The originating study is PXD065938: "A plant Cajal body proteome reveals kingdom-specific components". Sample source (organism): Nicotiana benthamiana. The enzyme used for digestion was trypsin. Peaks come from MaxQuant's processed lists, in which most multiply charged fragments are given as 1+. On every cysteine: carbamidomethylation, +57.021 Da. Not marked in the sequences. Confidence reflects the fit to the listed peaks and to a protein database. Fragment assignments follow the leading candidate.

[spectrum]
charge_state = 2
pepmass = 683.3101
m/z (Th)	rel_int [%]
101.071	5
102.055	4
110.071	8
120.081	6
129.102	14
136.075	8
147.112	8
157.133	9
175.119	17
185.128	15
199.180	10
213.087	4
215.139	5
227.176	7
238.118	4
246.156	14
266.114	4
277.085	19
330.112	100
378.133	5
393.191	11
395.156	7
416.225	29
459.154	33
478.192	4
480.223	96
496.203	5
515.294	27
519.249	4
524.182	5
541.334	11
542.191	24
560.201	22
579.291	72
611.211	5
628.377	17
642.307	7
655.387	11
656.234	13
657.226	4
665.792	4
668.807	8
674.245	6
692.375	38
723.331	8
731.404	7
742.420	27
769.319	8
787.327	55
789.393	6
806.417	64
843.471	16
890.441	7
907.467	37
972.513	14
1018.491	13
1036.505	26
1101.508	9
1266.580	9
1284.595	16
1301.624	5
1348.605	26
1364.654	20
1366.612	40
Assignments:
- y1, 175.119
- y2, 246.156
- y3, 393.191
- y4, 480.223
- y5, 579.291
- y6, 692.375
- y7, 806.417
- y8, 907.467
- y9, 1036.505
- b3, 330.112
- b4, 459.154
- b5, 560.201
- b6, 674.245
- b7, 787.327
- y4-64, 416.225
- y5-64, 515.294
- y6-64, 628.377
- y7-64, 742.420
- y7-17, 789.393
- y8-64, 843.471
- y8-17, 890.441
- y9-64, 972.513
- y9-18, 1018.491
- b3-64, 266.114
- b4-64, 395.156
- b5-64, 496.203
- b5-18, 542.191
- b6-18, 656.234
- b7-64, 723.331
- b7-18, 769.319
- int. M[+15.9949]E, 277.085
- int. M[+15.9949]ET, 378.133
- Q immonium, 101.071
- E immonium, 102.055
Best hit: [-17.0265]-QAM[+15.9949]ETNLVSM[+15.9949]AR
Match confidence: 99%
Other possibilities: none in contention
Elemental formula: C54H92N16O21S2; Theoretical neutral mass: 1364.6064 Da; Mass error: -0.6 ppm; Intensity explained: 74%